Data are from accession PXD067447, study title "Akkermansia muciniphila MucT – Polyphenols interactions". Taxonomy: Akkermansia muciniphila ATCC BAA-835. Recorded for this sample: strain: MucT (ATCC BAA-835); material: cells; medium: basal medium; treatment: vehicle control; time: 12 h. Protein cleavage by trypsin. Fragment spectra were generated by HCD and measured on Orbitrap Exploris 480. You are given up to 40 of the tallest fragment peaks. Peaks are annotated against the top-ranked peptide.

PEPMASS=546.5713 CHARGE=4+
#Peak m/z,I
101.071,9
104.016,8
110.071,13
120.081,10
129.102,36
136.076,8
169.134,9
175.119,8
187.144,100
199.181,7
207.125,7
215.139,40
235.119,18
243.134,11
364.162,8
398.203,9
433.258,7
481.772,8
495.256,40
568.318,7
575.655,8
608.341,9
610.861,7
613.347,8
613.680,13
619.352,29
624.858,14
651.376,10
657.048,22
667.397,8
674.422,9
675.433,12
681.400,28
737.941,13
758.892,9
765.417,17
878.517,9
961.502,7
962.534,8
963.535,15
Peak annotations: y3 +HEL at 398.203, y4 +P at 495.256, y5 +I at 608.341, y9 at 963.535, y17(3+) at 619.352, y18(3+) +L at 657.048, b2 +TL at 215.139, y2-H2O at 243.134, a2 at 187.144, internal-PH-CO at 207.125, internal-PH at 235.119, internal-PHE at 364.162, imm. H at 110.071
Candidates:
1. TLLPRIPEATKGNAIIPHEL, very likely
Modified residues: none; Calculated monoisotopic mass: 2182.2474 Da; Mass error: +4.0 ppm; Bond coverage: 6 of 19; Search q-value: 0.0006; Protein match: 2-alkenal reductase (Amuc_0810, B2UQA8); Protein positions: 468-487; Order taken from the database: T1-L2, P4-K11, G12-I15, H18-L20